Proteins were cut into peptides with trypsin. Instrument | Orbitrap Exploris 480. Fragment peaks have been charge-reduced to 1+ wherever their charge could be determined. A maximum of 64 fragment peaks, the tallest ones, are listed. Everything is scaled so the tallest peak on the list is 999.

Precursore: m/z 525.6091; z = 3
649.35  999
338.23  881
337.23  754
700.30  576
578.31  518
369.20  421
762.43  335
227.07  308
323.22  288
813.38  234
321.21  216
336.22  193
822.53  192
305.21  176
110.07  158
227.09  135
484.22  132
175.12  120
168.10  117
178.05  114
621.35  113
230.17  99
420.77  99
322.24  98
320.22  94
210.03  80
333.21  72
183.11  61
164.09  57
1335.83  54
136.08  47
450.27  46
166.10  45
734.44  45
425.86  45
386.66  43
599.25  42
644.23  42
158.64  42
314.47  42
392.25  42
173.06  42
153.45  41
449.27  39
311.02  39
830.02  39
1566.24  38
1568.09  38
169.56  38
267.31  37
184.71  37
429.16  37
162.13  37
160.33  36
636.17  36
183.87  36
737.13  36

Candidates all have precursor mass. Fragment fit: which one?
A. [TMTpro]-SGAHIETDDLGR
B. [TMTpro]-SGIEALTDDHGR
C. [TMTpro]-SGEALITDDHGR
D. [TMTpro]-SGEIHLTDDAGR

(C)
Matched b and y ions: 3 for A, 9 for B, 11 for C and 4 for D.

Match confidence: 99%
Assignments: y1 at 175.12 | y3 at 369.20 | y4 at 484.22 | y5 at 599.25 | y6 at 700.30 | y7 at 813.38 | b1 at 392.25 | b2 at 449.27 | b3 at 578.31 | b4 at 649.35 | b5 at 762.43 | a4 at 621.35 | a5 at 734.44 | imm(H) at 110.07 | cleaved tag at 305.21